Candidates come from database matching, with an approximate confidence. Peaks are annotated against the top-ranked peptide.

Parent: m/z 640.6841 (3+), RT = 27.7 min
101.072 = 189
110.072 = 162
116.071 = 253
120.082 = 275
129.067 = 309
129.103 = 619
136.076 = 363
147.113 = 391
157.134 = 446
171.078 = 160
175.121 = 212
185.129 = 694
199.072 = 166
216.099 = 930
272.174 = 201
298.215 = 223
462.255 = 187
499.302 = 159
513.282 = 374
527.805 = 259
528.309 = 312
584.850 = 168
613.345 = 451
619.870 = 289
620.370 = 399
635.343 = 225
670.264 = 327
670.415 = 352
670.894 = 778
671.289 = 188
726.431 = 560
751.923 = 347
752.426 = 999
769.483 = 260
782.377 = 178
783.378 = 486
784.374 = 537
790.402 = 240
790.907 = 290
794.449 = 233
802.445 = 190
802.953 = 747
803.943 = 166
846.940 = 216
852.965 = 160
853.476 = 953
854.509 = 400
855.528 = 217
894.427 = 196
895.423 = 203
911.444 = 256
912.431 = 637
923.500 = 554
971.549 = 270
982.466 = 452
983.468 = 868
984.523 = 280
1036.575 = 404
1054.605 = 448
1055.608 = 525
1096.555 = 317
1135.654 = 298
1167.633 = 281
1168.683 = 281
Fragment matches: y1 = 175.121, y2 = 272.174, y4 = 499.302, y5 = 613.345, y6 = 726.431, y9 = 1054.605, y9 2+ = 527.805, y11 2+ = 619.870, y13 2+ = 751.923, y14 2+ = 802.445, y15 2+ = 852.965, b2 = 216.099, b2-NH3 = 199.072, imm(Y) = 136.076, y9 2+ M+1 = 528.309, y11 2+ M+1 = 620.370, y9 M+1 = 1055.608
First choice: TNTTYTALAEKLNLNPR
Certainty: 0.99
PTMs: none; Formula: C83H138N24O28; Monoisotopic mass: 1919.0112 Da; Intensity explained: 25%; Bonds covered: 10 of 16; Species: Acididesulfobacillus acetoxydans; Observed mass: 1919.030 Da; Stretches of unproven order: T1-N2, Y5-T6, A7-L8, A9-K11, L14-N15
Apparently also in the isolation window: RLQDPLAELVK/2 at m/z 641.38, with y1 = 147.113, b4 = 513.282, y7 = 769.483, b8 = 923.500, b10 = 1135.654

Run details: The origin of the sample is Acididesulfobacillus acetoxydans. The protease here was trypsin. Fragmentation was carried out by HCD, with Orbitrap Exploris 480 as the instrument.